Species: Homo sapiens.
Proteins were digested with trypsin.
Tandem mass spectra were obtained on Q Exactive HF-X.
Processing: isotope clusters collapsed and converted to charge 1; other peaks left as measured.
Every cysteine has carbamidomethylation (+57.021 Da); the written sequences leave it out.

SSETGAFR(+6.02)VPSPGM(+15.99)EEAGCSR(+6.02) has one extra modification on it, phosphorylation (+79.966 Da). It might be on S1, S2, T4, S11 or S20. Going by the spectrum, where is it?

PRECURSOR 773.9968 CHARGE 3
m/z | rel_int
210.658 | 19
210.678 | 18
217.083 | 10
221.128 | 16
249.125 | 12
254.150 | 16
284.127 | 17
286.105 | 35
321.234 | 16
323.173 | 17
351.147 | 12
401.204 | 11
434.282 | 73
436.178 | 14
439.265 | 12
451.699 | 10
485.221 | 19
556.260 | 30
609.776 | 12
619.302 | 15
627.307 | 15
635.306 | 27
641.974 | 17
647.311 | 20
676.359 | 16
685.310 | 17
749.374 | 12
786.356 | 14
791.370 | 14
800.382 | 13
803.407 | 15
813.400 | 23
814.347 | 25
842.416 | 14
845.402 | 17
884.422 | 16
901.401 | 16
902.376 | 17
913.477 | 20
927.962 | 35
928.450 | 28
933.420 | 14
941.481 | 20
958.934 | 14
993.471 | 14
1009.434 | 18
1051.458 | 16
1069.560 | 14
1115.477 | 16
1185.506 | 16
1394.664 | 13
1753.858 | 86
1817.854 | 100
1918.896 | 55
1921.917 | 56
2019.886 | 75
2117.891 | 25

b8 at 842.416 and b9 at 941.481 can be explained by S11 but not by T4. There is a fit between b8 at 842.416 and b9 at 941.481 and S11, and none between b8 at 842.416 and b9 at 941.481 and S2. It is S11, and not S20, that fits y4 at 485.221, y5 at 556.260 and y7 at 814.347. The residue carrying it is S11: SSETGAFR(+6.02)VPS(+79.97)PGM(+15.99)EEAGCSR(+6.02).

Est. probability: 99%
Explained peaks:
- b3-H2O, 286.11
- y4, 485.22
- y5, 556.26
- y6, 685.31
- y7, 814.35
- b8, 842.42
- y15-H3PO4++, 845.40
- b9, 941.48
- y10-CH4SO, 1051.46
- y10, 1115.48
- y17-H3PO4, 1817.85
- y18-H3PO4, 1918.90